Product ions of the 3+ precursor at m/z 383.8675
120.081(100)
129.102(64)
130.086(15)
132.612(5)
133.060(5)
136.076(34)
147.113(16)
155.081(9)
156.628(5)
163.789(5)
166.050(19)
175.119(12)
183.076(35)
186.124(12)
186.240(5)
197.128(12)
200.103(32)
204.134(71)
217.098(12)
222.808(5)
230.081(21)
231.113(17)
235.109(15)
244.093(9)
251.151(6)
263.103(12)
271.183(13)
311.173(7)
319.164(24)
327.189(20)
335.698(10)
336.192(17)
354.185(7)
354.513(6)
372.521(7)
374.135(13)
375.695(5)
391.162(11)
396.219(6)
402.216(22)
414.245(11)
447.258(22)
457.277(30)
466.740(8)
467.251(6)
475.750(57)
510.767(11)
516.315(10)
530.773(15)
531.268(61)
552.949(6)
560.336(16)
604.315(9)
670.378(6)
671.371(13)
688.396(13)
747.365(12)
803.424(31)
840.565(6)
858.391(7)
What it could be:
- AQFDQLKDGK (confidence 99%)
Modified residues: none; Molecular formula: C50H80N14O17; Intensity explained: 66%; Bonds covered: 8 of 9; Residues whose order the peaks leave open: A1-Q2
Ions assigned: Imm-F (120.081) | y1-H2O+ (129.102) | y1-NH3+ (130.086) | y1+ (147.113) | b2-NH3+ (183.076) | y2-H2O+ (186.124) | b2+ (200.103) | y2+ (204.134) | int FD-CO (235.109) | int DQ (244.093) | int FD (263.103) | y3+ (319.164) | y6-H2O++ (335.698) | y6-NH3++ (336.192) | int QFD (391.162) | y7++ (402.216) | y4+ (447.258) | y8-H2O++ (466.740) | y8++ (475.750) | y9-H2O++ (530.773) | y9-NH3++ (531.268) | y5+ (560.336) | y6-NH3+ (671.371) | y6+ (688.396) | y7+ (803.424)

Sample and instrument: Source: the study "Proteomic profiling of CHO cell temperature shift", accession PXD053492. The material is from Cricetulus griseus. The sample: strain: CHO-K1 (monoclonal antibody producing); material: cells; medium: SFM-II; treatment: 37 °C (no shift). Digestion of the proteins employed trypsin. The peptide ions were fragmented by HCD; the mass spectrometer was Orbitrap Eclipse.